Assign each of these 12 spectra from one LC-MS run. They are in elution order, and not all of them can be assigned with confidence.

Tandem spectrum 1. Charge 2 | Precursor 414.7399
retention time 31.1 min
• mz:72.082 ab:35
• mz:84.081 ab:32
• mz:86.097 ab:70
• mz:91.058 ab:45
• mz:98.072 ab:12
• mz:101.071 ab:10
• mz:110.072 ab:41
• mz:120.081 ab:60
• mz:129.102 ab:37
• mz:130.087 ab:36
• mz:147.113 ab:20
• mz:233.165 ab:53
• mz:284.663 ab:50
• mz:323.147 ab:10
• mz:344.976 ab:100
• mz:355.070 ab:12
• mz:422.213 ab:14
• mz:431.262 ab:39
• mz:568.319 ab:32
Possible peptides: no confident match
Neutral mass: 827.465 Da

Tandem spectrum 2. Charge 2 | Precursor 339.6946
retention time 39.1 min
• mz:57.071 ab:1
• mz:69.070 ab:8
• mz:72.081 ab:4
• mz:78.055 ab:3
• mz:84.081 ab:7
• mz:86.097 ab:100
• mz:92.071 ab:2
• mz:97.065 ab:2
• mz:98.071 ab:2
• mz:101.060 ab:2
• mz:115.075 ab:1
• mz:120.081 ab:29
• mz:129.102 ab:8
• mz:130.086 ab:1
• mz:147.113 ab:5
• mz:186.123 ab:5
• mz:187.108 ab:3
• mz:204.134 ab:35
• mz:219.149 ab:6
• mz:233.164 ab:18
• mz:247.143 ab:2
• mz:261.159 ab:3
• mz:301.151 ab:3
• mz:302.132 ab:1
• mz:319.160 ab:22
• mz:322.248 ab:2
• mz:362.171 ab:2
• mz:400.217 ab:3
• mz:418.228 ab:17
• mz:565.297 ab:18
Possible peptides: no peptide assigned
Neutral mass: 677.375 Da

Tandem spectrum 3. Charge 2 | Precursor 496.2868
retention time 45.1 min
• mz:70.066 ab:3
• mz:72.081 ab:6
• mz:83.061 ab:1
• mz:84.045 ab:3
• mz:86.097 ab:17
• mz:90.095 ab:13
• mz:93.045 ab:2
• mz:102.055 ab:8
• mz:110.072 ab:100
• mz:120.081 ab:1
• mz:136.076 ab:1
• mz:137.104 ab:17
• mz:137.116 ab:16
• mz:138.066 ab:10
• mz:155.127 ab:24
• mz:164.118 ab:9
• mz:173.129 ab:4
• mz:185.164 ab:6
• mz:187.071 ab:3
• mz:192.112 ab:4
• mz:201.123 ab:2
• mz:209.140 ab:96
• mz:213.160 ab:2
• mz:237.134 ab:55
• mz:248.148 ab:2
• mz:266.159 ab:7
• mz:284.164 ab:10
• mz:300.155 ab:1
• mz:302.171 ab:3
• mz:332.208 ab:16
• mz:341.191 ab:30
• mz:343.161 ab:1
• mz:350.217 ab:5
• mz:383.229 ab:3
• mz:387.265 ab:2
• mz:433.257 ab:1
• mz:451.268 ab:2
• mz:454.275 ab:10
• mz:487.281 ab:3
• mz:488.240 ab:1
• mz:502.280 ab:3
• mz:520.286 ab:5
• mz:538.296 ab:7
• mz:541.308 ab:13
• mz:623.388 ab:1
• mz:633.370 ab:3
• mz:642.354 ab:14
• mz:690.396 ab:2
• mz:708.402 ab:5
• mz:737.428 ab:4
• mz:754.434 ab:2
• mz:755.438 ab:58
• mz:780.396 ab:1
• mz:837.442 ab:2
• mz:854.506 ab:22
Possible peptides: none found
Neutral mass: 990.559 Da

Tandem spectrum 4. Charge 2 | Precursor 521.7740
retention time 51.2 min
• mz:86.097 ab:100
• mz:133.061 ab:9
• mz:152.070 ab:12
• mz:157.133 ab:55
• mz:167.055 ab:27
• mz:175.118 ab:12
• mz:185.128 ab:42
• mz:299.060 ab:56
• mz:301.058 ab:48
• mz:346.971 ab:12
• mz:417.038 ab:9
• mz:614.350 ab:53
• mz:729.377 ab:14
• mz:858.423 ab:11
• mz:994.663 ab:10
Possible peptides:
1. LAEDPAALDK, probability 90%
Chemical formula: C45H75N11O17
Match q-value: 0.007
Neutral mass: 1041.533 Da
Fragment assignments: 86.097 = imm L/I, 157.133 = a2, 185.128 = b2, 614.350 = y6, 729.377 = y7, 858.423 = y8

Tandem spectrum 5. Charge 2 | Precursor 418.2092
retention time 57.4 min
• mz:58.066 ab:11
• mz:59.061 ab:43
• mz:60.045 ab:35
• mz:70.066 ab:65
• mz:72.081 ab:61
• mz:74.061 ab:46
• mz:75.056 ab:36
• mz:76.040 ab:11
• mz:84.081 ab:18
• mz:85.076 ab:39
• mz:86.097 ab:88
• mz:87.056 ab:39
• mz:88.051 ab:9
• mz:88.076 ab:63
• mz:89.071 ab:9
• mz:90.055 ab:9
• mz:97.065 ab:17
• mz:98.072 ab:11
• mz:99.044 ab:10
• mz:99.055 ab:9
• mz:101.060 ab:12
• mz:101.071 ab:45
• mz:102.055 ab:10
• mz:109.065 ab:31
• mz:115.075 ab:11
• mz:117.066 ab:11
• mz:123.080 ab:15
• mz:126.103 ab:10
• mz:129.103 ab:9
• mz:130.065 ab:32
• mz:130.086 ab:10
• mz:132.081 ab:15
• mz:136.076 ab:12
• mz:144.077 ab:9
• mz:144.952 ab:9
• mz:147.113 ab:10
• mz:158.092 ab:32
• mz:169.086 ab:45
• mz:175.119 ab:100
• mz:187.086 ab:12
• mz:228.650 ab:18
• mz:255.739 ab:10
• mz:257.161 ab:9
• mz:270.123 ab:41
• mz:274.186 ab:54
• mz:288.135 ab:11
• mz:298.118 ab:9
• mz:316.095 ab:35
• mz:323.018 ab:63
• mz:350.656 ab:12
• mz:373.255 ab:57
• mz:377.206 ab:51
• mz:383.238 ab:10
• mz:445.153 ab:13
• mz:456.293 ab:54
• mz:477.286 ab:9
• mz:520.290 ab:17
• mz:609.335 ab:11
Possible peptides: unassigned
Neutral mass: 834.404 Da

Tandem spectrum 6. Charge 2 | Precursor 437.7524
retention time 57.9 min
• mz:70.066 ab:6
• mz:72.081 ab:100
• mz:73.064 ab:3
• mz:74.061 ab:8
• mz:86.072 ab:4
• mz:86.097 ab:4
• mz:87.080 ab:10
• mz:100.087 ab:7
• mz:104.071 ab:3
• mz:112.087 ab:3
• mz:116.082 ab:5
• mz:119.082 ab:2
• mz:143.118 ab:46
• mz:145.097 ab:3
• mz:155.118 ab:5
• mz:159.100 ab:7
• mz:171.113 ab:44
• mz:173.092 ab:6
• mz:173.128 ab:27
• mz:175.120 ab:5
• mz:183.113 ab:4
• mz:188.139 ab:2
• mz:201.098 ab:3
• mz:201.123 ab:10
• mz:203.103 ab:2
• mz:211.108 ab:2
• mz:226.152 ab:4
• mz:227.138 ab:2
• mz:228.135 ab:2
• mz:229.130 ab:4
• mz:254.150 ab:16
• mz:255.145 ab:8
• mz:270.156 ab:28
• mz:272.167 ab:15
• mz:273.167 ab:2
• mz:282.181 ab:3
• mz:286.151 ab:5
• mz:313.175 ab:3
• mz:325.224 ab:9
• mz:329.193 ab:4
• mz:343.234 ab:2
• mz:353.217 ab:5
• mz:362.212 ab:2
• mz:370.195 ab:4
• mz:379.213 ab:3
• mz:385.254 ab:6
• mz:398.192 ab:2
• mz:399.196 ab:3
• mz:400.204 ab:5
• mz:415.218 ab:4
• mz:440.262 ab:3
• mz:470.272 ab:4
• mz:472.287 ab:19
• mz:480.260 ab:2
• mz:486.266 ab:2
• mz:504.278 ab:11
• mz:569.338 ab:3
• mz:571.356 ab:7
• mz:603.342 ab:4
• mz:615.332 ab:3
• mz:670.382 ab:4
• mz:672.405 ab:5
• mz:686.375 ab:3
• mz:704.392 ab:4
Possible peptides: no reliable match
Neutral mass: 873.490 Da

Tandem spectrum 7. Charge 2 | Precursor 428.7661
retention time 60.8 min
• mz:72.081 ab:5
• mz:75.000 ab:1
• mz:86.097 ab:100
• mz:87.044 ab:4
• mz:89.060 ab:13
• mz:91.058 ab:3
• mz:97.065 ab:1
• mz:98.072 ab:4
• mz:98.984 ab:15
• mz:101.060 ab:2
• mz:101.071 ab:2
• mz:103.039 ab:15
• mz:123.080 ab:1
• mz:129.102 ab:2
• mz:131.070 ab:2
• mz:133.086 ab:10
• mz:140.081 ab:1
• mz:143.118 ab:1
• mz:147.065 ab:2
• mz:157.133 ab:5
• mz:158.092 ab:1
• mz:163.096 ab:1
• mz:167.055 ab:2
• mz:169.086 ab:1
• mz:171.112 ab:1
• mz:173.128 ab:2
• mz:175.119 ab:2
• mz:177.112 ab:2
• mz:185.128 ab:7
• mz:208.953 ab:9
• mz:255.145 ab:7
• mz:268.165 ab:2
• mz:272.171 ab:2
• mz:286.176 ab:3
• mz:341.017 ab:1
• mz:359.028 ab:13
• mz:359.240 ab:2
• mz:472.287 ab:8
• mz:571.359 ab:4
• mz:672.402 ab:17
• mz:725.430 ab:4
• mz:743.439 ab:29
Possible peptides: no reliable match
Neutral mass: 855.518 Da

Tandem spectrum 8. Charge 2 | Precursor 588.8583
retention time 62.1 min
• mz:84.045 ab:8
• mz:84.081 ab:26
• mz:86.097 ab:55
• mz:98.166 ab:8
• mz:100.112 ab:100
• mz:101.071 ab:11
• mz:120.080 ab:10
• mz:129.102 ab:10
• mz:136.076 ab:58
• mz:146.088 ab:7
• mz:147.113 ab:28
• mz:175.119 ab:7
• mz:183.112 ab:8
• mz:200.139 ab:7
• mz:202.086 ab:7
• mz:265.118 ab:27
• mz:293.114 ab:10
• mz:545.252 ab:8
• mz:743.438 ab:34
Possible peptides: no reliable match
Neutral mass: 1175.702 Da

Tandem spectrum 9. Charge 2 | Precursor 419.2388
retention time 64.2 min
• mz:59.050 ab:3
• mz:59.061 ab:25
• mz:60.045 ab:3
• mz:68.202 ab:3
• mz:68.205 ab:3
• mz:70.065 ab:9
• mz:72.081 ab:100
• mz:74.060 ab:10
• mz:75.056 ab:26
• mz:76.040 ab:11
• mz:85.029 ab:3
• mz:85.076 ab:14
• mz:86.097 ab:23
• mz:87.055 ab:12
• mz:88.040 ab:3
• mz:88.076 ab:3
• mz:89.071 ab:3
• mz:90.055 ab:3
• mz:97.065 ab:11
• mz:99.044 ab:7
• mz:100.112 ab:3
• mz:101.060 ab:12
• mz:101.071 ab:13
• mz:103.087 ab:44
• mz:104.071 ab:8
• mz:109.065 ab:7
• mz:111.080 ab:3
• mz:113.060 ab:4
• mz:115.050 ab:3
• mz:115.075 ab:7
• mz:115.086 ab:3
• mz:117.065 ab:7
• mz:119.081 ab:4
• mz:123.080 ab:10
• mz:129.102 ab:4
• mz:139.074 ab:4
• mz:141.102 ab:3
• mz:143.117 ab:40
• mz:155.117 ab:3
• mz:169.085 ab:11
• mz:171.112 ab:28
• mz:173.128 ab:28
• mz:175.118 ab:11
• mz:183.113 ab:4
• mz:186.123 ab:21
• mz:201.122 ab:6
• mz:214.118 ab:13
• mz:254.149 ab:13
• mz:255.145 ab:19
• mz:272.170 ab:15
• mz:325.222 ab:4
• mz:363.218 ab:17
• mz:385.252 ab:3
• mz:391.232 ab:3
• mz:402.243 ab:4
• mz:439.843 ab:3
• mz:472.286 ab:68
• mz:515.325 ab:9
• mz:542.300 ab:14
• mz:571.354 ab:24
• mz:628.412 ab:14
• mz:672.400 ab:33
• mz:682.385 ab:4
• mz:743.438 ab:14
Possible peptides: no peptide assigned
Neutral mass: 836.463 Da

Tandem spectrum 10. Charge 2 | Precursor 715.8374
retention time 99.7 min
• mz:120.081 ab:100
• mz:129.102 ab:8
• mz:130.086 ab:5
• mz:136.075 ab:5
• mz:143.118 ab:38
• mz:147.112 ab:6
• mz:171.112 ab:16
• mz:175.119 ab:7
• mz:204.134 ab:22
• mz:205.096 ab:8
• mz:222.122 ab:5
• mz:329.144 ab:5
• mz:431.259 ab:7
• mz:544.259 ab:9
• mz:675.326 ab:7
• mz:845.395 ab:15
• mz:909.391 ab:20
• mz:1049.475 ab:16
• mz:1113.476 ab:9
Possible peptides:
1. GIFGFSM[Oxidation]EDNIGK, probability 95%
Chemical formula: C63H95N15O21S
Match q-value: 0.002
Neutral mass: 1429.660 Da
Fragment assignments: 120.081 = imm F, 129.102 = y1-H2O, 130.086 = y1-NH3, 143.118 = a2, 147.112 = y1, 171.112 = b2, 204.134 = y2, 205.096 = internal FG, 431.259 = y4, 675.326 = y6, 845.395 = y8-CH4SO, 909.391 = y8, 1113.476 = y10

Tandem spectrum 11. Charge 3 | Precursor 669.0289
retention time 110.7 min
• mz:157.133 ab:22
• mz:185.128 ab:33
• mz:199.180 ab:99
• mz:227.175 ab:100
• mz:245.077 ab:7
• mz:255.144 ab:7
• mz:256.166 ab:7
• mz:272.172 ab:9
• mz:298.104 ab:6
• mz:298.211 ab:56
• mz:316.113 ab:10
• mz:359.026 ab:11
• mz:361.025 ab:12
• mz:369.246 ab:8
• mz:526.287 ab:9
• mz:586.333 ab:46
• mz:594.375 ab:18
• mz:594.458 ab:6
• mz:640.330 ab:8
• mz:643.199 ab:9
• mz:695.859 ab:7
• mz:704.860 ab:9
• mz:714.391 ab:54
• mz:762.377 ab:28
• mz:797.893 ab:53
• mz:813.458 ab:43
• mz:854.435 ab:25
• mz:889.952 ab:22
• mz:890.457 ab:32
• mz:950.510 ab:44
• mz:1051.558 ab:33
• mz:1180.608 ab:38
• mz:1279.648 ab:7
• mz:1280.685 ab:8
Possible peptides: unidentified
Neutral mass: 2004.065 Da

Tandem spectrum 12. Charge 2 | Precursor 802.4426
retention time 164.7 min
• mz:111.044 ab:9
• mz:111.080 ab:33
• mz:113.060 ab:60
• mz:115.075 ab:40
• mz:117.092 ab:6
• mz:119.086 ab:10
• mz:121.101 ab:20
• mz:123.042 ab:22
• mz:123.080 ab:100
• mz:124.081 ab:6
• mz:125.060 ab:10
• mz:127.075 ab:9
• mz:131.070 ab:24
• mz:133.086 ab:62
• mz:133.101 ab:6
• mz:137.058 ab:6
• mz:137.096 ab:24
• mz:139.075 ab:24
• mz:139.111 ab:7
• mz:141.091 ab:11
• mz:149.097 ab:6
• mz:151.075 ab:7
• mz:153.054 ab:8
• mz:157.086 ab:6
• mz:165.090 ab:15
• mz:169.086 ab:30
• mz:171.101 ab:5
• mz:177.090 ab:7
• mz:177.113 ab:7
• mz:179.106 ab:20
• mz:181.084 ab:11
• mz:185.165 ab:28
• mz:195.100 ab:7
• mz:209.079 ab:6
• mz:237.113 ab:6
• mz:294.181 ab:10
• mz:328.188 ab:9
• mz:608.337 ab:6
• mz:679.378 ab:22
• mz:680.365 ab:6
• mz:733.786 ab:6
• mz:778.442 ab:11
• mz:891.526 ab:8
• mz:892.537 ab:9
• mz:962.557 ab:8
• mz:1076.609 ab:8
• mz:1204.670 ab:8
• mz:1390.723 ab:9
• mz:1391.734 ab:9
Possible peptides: no peptide assigned
Neutral mass: 1602.871 Da

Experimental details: In terms of species, the sample is from Chlamydomonas reinhardtii. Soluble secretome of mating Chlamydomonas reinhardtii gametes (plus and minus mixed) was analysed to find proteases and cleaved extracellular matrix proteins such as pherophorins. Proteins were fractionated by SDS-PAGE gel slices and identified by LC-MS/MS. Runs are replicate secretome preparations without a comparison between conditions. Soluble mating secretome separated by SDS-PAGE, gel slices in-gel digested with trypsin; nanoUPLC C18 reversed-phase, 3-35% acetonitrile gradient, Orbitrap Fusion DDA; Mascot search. Digestion of the proteins employed trypsin. MS/MS acquired on Orbitrap Fusion.